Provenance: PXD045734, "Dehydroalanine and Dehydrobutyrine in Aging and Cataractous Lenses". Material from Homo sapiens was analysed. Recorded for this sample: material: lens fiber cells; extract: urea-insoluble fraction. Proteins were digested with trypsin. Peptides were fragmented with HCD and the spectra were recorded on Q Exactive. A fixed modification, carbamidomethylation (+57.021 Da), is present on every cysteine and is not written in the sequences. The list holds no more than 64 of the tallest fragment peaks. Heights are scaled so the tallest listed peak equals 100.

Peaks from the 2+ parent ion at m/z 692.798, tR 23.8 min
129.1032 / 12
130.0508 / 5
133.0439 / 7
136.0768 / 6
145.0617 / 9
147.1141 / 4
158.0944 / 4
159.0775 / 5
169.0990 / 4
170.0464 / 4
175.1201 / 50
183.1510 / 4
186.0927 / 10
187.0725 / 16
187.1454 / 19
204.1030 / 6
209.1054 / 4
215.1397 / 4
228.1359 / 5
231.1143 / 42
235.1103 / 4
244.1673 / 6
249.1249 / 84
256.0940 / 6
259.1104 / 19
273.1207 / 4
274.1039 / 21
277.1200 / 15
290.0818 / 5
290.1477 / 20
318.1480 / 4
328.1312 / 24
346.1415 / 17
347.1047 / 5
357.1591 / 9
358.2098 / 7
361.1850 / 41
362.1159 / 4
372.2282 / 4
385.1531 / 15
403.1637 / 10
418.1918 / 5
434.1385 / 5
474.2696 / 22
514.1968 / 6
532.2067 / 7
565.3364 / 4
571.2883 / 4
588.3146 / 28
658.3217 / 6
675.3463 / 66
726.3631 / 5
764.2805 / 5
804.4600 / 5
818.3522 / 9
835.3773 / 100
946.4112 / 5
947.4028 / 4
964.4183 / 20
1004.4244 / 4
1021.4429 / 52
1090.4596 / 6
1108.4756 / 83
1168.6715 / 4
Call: EFSGECSNLADR
ID confidence: 0.99
Modified residues: only the fixed ones | Elemental formula: C55H85N17O23S | Intensity explained: 78% | From protein: Beta-crystallin B1 (CRYBB1, P53674) | Position in protein: 75-86 | Protein's organism: Homo sapiens | Measured neutral mass: 1383.581 Da | Peptide ends: one end was not made by the enzyme
Annotation:
133.0439 → imm(C(cam))
145.0617 → int. SG
158.0944 → y1-NH3
159.0775 → int. GE-CO
175.1201 → y1
187.0725 → int. GE
228.1359 → int. NL
235.1103 → int. FS
249.1249 → a2
256.0940 → int. SGE-H2O
259.1104 → b2-H2O
273.1207 → y2-NH3
274.1039 → int. SGE
277.1200 → b2
290.0818 → int. EC
290.1477 → y2
346.1415 → b3-H2O
347.1047 → int. GEC
361.1850 → y3
362.1159 → int. CSN
403.1637 → b4-H2O
418.1918 → y7^2+
434.1385 → int. SGEC
474.2696 → y4
532.2067 → b5-H2O
571.2883 → y5-NH3
588.3146 → y5
658.3217 → y6-NH3
675.3463 → y6
818.3522 → y7-NH3
835.3773 → y7
946.4112 → y8-H2O
947.4028 → y8-NH3
964.4183 → y8
1004.4244 → y9-NH3
1021.4429 → y9
1090.4596 → y10-H2O
1108.4756 → y10